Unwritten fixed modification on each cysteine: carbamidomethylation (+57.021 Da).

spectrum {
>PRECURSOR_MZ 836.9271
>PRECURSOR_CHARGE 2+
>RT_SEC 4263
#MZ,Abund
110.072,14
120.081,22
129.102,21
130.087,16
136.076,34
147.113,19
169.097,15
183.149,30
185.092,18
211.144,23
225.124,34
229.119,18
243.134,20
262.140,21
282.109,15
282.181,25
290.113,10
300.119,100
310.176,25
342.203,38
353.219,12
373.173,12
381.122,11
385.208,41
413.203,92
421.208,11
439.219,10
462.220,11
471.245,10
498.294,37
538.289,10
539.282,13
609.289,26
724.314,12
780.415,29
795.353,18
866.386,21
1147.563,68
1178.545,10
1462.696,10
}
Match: LPSDLPALAADFAEDK
Conf.: 99%
Error: +2.4 ppm
Backbone bonds with an ion: 10 of 15
From protein: Albumin (ALB, P35747)
Neutral mass: 1671.840 Da
Peaks accounted for:
F immonium	120.081
y1-H2O	129.102
y1-NH3	130.087
y1	147.113
internal PA	169.097
a2	183.149
internal PS	185.092
b2	211.144
internal DL	229.119
y2	262.140
internal PSD-H2O	282.109
internal LPA	282.181
internal PSD	300.119
internal PALA	353.219
y3-H2O	373.173
a4	385.208
b4	413.203
y4	462.220
internal PALAAD	539.282
y5	609.289
y6	724.314
y7	795.353
y8	866.386
y11	1147.563
y14	1462.696

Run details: Material from Equus caballus was analysed. Conditions of this sample: material: synovial fluid; extract: ProteoMiner depleted. Digestion of the proteins employed trypsin. For these measurements the instrument was Q Exactive.